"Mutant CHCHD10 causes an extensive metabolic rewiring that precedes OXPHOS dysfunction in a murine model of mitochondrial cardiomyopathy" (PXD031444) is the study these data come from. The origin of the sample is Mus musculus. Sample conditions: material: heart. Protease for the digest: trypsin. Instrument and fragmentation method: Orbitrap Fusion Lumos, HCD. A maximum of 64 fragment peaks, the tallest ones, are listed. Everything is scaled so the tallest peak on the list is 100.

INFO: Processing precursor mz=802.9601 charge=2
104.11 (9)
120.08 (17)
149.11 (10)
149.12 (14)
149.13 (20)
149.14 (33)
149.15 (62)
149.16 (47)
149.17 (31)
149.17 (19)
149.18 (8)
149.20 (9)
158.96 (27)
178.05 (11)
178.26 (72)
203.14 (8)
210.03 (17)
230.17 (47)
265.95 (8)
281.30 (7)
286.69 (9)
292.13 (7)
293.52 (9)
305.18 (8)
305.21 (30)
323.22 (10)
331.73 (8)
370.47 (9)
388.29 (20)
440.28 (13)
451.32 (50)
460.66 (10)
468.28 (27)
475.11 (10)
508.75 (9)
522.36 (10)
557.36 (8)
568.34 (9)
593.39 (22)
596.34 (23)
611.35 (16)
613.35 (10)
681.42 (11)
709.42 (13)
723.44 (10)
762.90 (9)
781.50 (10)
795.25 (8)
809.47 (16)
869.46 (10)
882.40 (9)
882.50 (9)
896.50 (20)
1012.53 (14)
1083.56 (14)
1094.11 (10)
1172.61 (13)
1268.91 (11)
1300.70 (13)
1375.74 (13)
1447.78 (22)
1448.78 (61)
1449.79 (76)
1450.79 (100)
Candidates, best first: {"(tmtpro)-YQLSSEAAK(tmtpro)": 0.99}
Modifications: a TMTpro tag on the N-terminus and a TMTpro tag on K9
Chemical formula: C59[13C]14H119N13[15N]4O22
Error: -0.6 ppm
Intensity explained: 21%
Bonds covered: 7 of 8
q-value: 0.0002
Protein match: Vacuolar protein sorting-associated protein 45 (Vps45, P97390)
Taxon: Mus musculus
Order not shown by the fragments: S5-E6
Fragment matches: 305.21 intact tag; 440.28 a1; 451.32 y1; 468.28 b1; 522.36 y2; 568.34 a2; 593.39 y3; 596.34 b2; 681.42 a3; 709.42 b3; 809.47 y5; 896.50 y6; 1012.53 b6; 1083.56 b7